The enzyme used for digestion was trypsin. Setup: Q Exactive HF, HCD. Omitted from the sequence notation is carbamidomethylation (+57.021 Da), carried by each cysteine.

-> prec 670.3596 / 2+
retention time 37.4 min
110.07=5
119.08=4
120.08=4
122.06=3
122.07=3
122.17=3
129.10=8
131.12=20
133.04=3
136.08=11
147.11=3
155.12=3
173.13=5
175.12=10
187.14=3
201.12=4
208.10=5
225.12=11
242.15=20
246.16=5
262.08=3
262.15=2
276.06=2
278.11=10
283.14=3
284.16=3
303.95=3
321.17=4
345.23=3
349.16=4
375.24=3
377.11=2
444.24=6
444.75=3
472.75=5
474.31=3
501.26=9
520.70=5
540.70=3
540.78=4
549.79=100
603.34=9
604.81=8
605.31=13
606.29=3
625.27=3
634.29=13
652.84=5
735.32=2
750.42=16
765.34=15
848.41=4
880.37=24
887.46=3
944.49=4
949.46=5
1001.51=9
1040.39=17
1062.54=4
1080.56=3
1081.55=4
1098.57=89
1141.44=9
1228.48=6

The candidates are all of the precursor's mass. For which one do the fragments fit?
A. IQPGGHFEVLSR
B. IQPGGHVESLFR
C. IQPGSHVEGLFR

Option: A; peptide: IQPGGHFEVLSR.

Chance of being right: 99%
Ions assigned: 110.07 = imm H, 120.08 = imm F, 173.13 = int(LS-CO), 175.12 = y1, 201.12 = int(LS), 225.12 = b2-NH3, 242.15 = b2, 262.15 = y2, 349.16 = int(PGGH), 375.24 = y3, 444.24 = y7++, 472.75 = y8++, 474.31 = y4, 501.26 = y9++, 540.78 = y10-H2O++, 549.79 = y10++, 603.34 = y5, 604.81 = y11-H2O++, 605.31 = y11-NH3++, 625.27 = int(PGGHFE), 750.42 = y6, 848.41 = b8-H2O, 887.46 = y7, 944.49 = y8, 1001.51 = y9, 1080.56 = y10-H2O, 1081.55 = y10-NH3, 1098.57 = y10